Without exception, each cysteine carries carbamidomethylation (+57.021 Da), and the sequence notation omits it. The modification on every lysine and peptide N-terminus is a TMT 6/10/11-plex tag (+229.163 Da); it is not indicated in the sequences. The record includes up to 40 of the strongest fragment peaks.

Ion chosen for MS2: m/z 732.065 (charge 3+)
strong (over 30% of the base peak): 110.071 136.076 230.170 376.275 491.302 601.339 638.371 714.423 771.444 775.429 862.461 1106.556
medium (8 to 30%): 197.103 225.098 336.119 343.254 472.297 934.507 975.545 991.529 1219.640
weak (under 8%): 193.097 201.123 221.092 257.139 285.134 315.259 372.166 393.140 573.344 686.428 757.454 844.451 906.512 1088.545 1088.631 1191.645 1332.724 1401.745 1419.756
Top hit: LEELGYGDLISHFDK [99%]
Modifications: only the fixed ones | Molecular formula: C95[13C]8H158N20[15N]2O30 | Share of listed intensity explained: 99% | Bonds covered: 14 of 14 | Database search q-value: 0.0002 | Source protein: Peptide methionine sulfoxide reductase MsrB (msrB, P65451) | Position in protein: 128-142 | Neutral mass: 2193.173 Da
Marked peaks: Imm-H at 110.07, Imm-Y at 136.08, internal GY-CO at 193.10, internal SH-CO at 197.10, internal IS at 201.12, internal GY at 221.09, internal SH at 225.10, cleaved tag at 230.17, internal HF-CO at 257.14, internal HF at 285.13, a1 at 315.26, internal YGD at 336.12, b1 at 343.25, internal SHF at 372.17, y1 at 376.28, internal GYGD at 393.14, b2 at 472.30, y2 at 491.30, a3 at 573.34, b3 at 601.34, y3 at 638.37, a4 at 686.43, b4 at 714.42, b5 at 771.44, y4 at 775.43, y5-H2O at 844.45, y5 at 862.46, a6 at 906.51, b6 at 934.51, y6 at 975.55, b7 at 991.53, b8-H2O at 1088.55, y7 at 1088.63, b8 at 1106.56, a9 at 1191.65, b9 at 1219.64, b10 at 1332.72, b11-H2O at 1401.75, b11 at 1419.76

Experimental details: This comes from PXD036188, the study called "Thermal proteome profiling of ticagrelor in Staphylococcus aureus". Sample: Staphylococcus aureus. Recorded for this sample: tmt mix: ticagrelor doses and temperatures (2D thermal proteome profiling). Digestion enzyme: trypsin. Acquired on Q Exactive.